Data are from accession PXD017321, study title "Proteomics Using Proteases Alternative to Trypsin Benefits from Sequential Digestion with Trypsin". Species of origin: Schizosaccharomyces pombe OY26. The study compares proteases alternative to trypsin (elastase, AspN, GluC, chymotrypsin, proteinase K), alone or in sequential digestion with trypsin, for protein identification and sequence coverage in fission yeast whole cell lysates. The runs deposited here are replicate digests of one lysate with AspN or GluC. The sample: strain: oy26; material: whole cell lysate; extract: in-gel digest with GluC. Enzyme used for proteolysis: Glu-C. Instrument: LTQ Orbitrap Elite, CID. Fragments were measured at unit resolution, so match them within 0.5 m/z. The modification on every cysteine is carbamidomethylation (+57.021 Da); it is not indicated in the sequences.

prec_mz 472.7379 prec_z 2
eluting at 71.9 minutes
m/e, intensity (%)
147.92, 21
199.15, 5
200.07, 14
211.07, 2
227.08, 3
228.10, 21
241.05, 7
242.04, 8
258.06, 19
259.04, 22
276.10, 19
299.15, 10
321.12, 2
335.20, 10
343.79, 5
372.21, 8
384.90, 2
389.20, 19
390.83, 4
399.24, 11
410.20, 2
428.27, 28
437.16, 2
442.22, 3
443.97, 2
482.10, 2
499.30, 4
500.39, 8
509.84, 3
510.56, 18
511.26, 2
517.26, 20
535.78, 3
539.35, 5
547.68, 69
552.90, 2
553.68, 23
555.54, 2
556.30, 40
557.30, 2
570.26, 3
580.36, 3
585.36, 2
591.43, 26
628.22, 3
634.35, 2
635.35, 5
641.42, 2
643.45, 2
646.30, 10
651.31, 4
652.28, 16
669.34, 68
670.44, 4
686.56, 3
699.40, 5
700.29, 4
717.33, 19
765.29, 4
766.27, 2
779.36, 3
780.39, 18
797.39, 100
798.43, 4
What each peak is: 147.92: y1, 276.10: y2, 389.20: y3, 517.26: y4, 646.30: y5, 717.33: y6, 228.10: b2, 299.15: b3, 428.27: b4, 556.30: b5, 669.34: b6, 797.39: b7, 258.06: y2-H2O, 259.04: y2-NH3, 372.21: y3-NH3, 499.30: y4-H2O, 628.22: y5-H2O, 699.40: y6-H2O, 211.07: b2-NH3, 410.20: b4-H2O, 651.31: b6-H2O, 652.28: b6-NH3, 779.36: b7-H2O, 780.39: b7-NH3, 200.07: a2, 557.30: b5 13C, 670.44: b6 13C, 798.43: b7 13C
First choice: NLAEQLQE [0.99]
PTMs: none; Formula: C39H65N11O16; Theoretical neutral mass: 943.4611 Da; Precursor mass error: +0.2 ppm; Matched intensity: 66%; Bonds covered: 6 of 7; Protein match: Large ribosomal subunit protein uL29 (rpl35, O74904); Protein positions: 15-22; Stretches of unproven order: N1-L2